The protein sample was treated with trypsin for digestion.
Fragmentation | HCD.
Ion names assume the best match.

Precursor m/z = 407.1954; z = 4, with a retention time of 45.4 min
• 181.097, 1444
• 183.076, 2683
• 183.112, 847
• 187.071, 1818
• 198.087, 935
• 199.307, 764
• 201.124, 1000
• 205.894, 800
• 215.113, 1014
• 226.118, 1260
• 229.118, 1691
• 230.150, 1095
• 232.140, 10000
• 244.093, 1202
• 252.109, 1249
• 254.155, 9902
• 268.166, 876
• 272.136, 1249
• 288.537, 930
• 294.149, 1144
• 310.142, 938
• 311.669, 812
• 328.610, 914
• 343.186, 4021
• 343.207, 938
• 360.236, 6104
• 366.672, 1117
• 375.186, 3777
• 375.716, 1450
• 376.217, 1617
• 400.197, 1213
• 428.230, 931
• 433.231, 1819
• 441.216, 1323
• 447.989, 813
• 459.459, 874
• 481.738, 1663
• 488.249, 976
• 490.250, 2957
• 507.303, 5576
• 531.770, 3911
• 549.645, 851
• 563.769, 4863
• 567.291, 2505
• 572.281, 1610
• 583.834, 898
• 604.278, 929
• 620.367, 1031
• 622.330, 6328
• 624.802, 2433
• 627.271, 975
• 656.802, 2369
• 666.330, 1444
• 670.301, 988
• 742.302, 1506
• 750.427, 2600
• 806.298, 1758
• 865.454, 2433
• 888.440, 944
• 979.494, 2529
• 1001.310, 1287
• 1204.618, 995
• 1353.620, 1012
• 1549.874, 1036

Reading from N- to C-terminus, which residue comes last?
It is arginine (R).

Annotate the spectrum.
183.076  b2-18
187.071  internal DA
201.124  internal ID-28
215.113  y2-17
229.118  internal ID
232.140  y2
254.155  y4^2
311.669  y5^2
343.207  y3-17
360.236  y3
375.716  y6^2
433.231  y7^2
481.738  y8-17^2
490.250  y8^2
507.303  y4
531.770  y9-64^2
563.769  y9^2
622.330  y5
624.802  y11-64^2
656.802  y11^2
750.427  y6
865.454  y7
979.494  y8

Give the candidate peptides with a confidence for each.
EAIDAM[Oxidation]NDKDFKGR
ID confidence: confident

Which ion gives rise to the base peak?
m/z 232.140 is assigned as y2, that is, the last 2 residues (GR), charge 1+.

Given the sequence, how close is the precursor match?
By calculation the m/z is 407.1952, which means an error of +0.6 ppm.